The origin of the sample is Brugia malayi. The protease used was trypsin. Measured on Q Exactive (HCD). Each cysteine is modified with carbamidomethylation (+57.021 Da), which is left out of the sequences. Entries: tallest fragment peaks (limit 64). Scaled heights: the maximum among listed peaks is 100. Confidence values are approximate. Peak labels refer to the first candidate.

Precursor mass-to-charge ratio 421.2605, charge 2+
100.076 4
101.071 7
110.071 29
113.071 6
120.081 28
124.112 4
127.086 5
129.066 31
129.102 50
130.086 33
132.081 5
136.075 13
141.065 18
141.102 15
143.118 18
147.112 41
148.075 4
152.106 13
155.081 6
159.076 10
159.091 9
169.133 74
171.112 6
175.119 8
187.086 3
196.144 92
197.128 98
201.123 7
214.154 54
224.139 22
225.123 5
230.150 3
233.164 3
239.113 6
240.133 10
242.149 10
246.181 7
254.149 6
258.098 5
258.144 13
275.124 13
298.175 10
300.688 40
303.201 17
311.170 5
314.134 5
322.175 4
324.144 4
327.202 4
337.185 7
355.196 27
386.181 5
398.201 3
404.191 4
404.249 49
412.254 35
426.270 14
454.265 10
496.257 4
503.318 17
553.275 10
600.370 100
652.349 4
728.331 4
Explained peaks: y1+ 147.112, y2+ 246.181, y3+ 303.201, y4+ 404.249, y5+ 503.318, y6+ 600.370, y6++ 300.688, b2+ 242.149, y1-H2O+ 129.102, y1-NH3+ 130.086, b2-H2O+ 224.139, b2-NH3+ 225.123, b3-NH3+ 322.175, a1+ 101.071, a2+ 214.154, precursor-H2O++ 412.254, int VTG-H2O 240.133, int VTG 258.144, int PVT 298.175, int PVTG 355.196, int PVTGV 454.265
Best match: QLPVTGVK [high, 99%]
Calculated monoisotopic mass: 840.5069 Da; Cleavages seen: 6 of 7; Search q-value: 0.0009; Neutral mass: 840.506 Da; Residues the ladder does not order: Q1-L2